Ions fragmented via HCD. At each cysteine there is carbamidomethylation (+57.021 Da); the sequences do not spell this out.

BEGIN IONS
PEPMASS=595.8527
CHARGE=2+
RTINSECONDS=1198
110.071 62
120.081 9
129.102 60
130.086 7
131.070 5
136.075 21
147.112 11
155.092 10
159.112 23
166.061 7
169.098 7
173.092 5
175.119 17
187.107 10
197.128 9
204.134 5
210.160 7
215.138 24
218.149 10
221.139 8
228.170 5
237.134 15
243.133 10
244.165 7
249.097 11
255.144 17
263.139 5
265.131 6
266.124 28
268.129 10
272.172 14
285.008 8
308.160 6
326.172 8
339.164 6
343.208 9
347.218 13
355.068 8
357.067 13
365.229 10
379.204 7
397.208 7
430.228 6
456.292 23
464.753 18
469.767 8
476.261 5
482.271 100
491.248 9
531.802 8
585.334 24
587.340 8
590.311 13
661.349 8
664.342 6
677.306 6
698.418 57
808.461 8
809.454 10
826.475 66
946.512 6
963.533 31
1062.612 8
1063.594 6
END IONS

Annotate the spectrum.
175.119	y1
272.172	y2
343.208	y3
456.292	y4
585.334	y5
698.418	y6
826.475	y7
963.533	y8
482.271	y8²⁺
1062.612	y9
531.802	y9²⁺
228.170	b2
365.229	b3
255.144	y2-NH3
808.461	y7-H2O
809.454	y7-NH3
946.512	y8-NH3
210.160	b2-H2O
347.218	b3-H2O
476.261	b4-NH3
587.340	p-NH3²⁺
169.098	int(AP)
215.138	int(IE-CO)
237.134	int(VH)
243.133	int(IE)
266.124	int(HQ)
110.071	immonium H

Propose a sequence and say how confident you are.
KVHQIELAPR
How sure: 0.99